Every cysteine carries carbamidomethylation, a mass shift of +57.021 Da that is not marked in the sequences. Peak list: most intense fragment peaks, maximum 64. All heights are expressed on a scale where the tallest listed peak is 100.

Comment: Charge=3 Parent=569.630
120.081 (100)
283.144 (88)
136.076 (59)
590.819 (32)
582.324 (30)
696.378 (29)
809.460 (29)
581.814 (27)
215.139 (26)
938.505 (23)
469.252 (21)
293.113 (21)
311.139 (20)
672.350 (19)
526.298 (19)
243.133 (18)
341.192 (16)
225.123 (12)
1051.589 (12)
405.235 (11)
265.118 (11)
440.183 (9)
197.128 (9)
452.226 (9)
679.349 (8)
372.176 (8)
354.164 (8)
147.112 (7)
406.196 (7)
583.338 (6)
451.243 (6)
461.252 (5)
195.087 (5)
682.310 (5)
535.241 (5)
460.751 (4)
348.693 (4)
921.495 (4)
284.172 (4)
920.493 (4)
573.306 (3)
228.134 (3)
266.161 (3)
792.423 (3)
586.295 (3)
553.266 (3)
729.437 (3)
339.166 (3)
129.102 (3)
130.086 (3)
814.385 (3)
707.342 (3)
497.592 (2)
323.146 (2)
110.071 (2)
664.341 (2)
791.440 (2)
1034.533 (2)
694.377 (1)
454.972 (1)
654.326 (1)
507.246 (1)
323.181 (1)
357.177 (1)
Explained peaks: [(147.112, "y1"), (284.172, "y2"), (341.192, "y3"), (469.252, "y4"), (696.378, "y6"), (348.693, "y6^2"), (809.460, "y7"), (405.235, "y7^2"), (938.505, "y8"), (1051.589, "y9"), (526.298, "y9^2"), (590.819, "y10^2"), (672.350, "y11^2"), (497.592, "y12^3"), (129.102, "y1-18"), (130.086, "y1-17"), (266.161, "y2-18"), (323.181, "y3-18"), (451.243, "y4-18"), (452.226, "y4-17"), (679.349, "y6-17"), (920.493, "y8-18"), (460.751, "y8-18^2"), (581.814, "y10-18^2"), (195.087, "int(GH)"), (215.139, "int(EL-28)"), (225.123, "int(EL-18)"), (228.134, "int(LN)"), (243.133, "int(EL)"), (265.118, "int(YE-28)"), (283.144, "int(FY-28)"), (293.113, "int(YE)"), (311.139, "int(FY)"), (323.146, "int(QGH)"), (339.166, "int(ELN-18)"), (354.164, "int(ELE-18)"), (357.177, "int(ELN)"), (372.176, "int(ELE)"), (406.196, "int(YEL)"), (440.183, "int(FYE)"), (535.241, "int(YELE)"), (553.266, "int(FYEL)"), (110.071, "immonium H"), (120.081, "immonium F"), (136.076, "immonium Y"), (461.252, "y8-18^2 M+1"), (921.495, "y8-18 M+1")]
Leading candidate: SKFYELELNIQGHK selected as M+1 (0.90)
Molecular formula: C78H120N20O23
Calculated monoisotopic mass: 1704.8835 Da
Matched intensity: 90%
Cleavages seen: 11 of 13
Precursor neutral mass: 1705.868 Da (M+1 peak)
Residues the ladder does not order: S1-K2, N9-I10

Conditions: Material from Homo sapiens was analysed. The experiment used HCD for fragmentation.